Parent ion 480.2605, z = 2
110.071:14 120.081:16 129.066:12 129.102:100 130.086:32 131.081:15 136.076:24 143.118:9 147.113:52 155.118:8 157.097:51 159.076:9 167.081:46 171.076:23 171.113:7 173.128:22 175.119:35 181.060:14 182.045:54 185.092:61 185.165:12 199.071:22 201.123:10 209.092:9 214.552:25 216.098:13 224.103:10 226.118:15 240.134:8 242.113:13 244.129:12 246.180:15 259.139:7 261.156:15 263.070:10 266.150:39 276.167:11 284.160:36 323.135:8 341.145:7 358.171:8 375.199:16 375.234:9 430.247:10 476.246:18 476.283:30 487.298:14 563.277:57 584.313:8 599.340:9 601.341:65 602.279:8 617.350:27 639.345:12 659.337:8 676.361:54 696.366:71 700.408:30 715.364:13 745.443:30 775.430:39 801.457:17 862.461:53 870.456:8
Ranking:
#1 PSVLSTNNK [99%]
Modifications: none
Molecular formula: C40H70N12O15
Calculated mass: 958.5084 Da
Mass error: -2.0 ppm
Cleavages seen: 8 of 8
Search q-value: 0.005
Precursor neutral mass: 958.506 Da
Order not fixed by the main ion series: none
Labelled peaks:
129.102	y1-18
130.086	y1-17
147.113	y1
157.097	a2
167.081	b2-18
185.092	b2
244.129	y2-17
261.156	y2
266.150	b3-18
284.160	b3
358.171	y3-17
375.199	y3
476.246	y4
563.277	y5
659.337	y6-17
676.361	y6
775.430	y7
862.461	y8

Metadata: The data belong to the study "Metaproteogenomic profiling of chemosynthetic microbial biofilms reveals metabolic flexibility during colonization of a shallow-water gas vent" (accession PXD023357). Sample conditions: organism: microbial mat metagenome (Epsilon- and Gammaproteobacteria); material: filamentous microbial biofilm; setting: shallow-water marine gas vent, about 3 m depth; extract: total protein, Laemmli buffer and urea, in-gel trypsin digest; method: label-free nanoLC-MS/MS, C18, Q Exactive HF, data-dependent acquisition. Proteins were cut into peptides with trypsin.